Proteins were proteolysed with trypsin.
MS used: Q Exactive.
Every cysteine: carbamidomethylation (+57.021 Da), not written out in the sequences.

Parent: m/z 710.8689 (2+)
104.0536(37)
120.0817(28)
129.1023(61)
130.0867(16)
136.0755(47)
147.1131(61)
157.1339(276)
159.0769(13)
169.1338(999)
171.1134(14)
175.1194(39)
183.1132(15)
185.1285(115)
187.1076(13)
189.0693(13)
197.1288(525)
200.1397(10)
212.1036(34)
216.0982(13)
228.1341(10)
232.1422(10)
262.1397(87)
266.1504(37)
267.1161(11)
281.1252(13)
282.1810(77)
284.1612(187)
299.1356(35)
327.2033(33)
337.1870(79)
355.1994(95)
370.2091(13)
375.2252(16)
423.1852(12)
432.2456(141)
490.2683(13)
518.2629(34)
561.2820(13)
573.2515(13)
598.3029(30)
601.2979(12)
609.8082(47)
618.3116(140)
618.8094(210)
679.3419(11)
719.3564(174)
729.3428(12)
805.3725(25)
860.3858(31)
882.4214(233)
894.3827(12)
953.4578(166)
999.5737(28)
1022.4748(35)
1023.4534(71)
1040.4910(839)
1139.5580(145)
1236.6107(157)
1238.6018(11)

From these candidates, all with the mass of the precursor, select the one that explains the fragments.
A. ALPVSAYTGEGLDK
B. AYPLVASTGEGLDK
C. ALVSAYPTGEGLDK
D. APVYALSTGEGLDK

A: ALPVSAYTGEGLDK. Matches among the b and y ions: 14 for A, 7 for B, 10 for C and 7 for D.

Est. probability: 99%
Assigned peaks: [(147.11, "y1"), (262.14, "y2"), (375.23, "y3"), (432.25, "y4"), (618.31, "y6"), (719.36, "y7"), (882.42, "y8"), (953.46, "y9"), (1040.49, "y10"), (1139.56, "y11"), (1236.61, "y12"), (618.81, "y12^2"), (185.13, "b2"), (282.18, "b3"), (129.10, "y1-H2O"), (130.09, "y1-NH3"), (1022.47, "y10-H2O"), (609.81, "y12-H2O^2"), (157.13, "a2"), (159.08, "internal SA"), (169.13, "internal PV-CO"), (171.11, "internal GL"), (187.11, "internal VS"), (197.13, "internal PV"), (266.15, "internal PVS-H2O"), (284.16, "internal PVS"), (355.20, "internal PVSA"), (423.19, "internal SAYT"), (518.26, "internal PVSAY"), (136.08, "imm Y")]